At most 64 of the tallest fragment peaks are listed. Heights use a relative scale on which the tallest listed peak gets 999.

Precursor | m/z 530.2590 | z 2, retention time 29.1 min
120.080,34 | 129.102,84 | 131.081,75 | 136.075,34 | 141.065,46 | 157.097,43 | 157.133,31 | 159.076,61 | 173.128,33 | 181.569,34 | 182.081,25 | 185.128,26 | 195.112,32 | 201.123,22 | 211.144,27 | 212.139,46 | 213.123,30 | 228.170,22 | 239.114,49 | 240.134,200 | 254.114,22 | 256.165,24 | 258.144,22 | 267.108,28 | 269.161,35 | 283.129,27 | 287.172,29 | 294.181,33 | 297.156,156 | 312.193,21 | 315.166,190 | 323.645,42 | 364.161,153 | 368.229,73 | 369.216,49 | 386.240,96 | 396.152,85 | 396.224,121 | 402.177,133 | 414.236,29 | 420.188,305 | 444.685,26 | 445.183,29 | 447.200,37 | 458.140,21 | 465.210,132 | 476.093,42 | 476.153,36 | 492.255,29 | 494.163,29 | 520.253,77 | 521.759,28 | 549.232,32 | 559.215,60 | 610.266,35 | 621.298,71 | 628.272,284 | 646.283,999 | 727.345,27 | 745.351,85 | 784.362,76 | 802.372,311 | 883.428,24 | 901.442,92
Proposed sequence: GTVGVPEHTY (0.99)
Molecular formula: C47H70N12O16
Precursor mass error: +0.2 ppm
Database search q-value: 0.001
From protein: Thy-1 membrane glycoprotein (THY1, P04216)
Protein's organism: Homo sapiens
Measured neutral mass: 1058.503 Da
Marked peaks: y1 +Y (182.081) | y2 +T (283.129) | y3 +H (420.188) | y4 +E (549.232) | y5 +P (646.283) | y5++ (323.645) | y6 +V (745.351) | y7 +G (802.372) | y8 +V (901.442) | b2 +GT (159.076) | b3 +V (258.144) | b4 +G (315.166) | b5 +V (414.236) | y3-H2O (402.177) | y5-H2O (628.272) | y6-H2O (727.345) | y7-H2O (784.362) | y8-H2O (883.428) | b2-H2O (141.065) | b3-H2O (240.134) | b4-H2O (297.156) | b5-H2O (396.224) | a2 (131.081) | a4 (287.172) | a5 (386.240) | int(VG-CO) (129.102) | int(VG) (157.097) | int(TV-CO) (173.128) | int(TV) (201.123) | int(HT) (239.114) | int(VGV) (256.165) | int(EH) (267.108) | int(PEH) (364.161) | int(PEHT) (465.210) | imm(Y) (136.075)

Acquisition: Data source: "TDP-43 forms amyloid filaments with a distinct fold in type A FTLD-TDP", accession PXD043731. Material from Homo sapiens was analysed. The enzyme used for digestion was chymotrypsin. The peptide ions were fragmented by HCD; the mass spectrometer was Orbitrap Eclipse.